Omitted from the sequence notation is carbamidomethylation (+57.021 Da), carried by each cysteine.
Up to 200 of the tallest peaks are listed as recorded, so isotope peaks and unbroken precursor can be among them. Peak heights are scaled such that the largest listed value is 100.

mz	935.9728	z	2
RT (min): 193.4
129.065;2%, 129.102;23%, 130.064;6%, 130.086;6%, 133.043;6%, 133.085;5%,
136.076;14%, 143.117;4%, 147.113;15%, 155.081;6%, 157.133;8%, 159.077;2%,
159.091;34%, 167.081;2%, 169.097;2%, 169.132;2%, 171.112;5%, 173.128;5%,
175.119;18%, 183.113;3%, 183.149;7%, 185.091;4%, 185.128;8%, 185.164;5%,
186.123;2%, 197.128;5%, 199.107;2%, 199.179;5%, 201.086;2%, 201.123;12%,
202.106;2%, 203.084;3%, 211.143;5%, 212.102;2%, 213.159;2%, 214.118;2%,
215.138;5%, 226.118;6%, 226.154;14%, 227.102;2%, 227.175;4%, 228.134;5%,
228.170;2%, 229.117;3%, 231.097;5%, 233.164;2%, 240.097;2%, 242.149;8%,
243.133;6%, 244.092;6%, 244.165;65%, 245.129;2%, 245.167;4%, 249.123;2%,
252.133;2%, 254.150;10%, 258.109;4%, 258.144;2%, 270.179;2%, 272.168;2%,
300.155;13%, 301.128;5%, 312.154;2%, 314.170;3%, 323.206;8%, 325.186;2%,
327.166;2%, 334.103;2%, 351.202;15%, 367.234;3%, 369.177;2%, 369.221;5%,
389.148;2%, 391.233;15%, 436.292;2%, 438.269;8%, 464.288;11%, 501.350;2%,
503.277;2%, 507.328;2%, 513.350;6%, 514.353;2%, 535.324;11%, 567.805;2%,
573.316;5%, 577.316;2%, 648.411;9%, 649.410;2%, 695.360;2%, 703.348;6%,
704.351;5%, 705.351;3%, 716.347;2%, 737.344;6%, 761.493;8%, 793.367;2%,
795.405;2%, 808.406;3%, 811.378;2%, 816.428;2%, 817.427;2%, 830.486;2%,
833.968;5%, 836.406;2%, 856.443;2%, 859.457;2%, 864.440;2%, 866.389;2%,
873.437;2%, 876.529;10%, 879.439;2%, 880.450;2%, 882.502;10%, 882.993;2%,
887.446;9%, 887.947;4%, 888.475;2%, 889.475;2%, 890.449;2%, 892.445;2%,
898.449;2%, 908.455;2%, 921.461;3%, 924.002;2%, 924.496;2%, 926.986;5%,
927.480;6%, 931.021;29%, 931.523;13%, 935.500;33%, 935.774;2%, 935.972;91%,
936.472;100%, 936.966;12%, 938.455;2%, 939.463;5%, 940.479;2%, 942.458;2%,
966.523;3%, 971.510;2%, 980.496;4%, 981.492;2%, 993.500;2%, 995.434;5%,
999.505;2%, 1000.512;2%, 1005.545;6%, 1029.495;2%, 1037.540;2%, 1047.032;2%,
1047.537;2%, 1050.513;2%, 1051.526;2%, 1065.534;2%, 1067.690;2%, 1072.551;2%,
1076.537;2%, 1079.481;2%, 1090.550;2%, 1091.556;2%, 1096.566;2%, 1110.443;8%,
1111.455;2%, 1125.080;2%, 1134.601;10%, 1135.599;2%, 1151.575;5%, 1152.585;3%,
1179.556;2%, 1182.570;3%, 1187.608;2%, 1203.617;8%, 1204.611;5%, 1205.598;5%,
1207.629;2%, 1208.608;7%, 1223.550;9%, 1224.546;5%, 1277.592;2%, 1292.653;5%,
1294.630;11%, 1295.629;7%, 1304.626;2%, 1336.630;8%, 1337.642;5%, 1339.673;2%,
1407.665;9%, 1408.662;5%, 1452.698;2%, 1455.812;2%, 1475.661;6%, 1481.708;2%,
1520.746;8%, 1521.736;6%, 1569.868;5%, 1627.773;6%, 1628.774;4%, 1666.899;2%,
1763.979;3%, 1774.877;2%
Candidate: PPGVLALLDEECWFPK
ID confidence: 99%
PTMs: only the fixed ones
Formula: C88H131N19O24S
Calculated mass: 1869.9335 Da
Explained intensity: 56%
Measured neutral mass: 1869.931 Da
Marked peaks:
129.102 y1-H2O
130.086 y1-NH3
133.043 immonium C(cam)
147.113 y1
155.081 int PG
157.133 int LA-CO
159.091 immonium W
185.128 int LA
185.164 int VL-CO
199.179 int LL-CO
201.123 int LD-CO
213.159 int VL
226.154 y2-H2O
227.175 int LL
229.117 int LD
244.165 y2
245.129 int FP
245.167 y2+i
252.133 b3
254.150 int PGV
270.179 int GVL
323.206 a4
351.202 b4
367.234 int PGVL
391.233 y3
436.292 a5
438.269 int PGVLA
464.288 b5
507.328 a6
535.324 b6
577.316 y4
648.411 b7
649.410 b7+i
737.344 y5
761.493 b8
866.389 y6
876.529 b9
887.446 y15²⁺
887.947 y15²⁺+i
935.972 precursor²⁺
936.472 precursor²⁺+i
936.966 precursor²⁺+2i
995.434 y7
1005.545 b10
1110.443 y8
1111.455 y8+i
1134.601 b11
1135.599 b11+i
1223.550 y9
1224.546 y9+i
1294.630 b12
1295.629 b12+i
1336.630 y10
1337.642 y10+i
1407.665 y11
1408.662 y11+i
1520.746 y12
1627.773 b14
1628.774 b14+i

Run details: Sample source (organism): Homo sapiens. Conditions of this sample: material: colon mucosal biopsy (sigmoid colon); clinical group: healthy; treatment: formalin-fixed paraffin-embedded; time: 0 min before stabilization; method: label-free nanoLC-MS/MS, Q Exactive Plus, positive HCD. These are HCD spectra.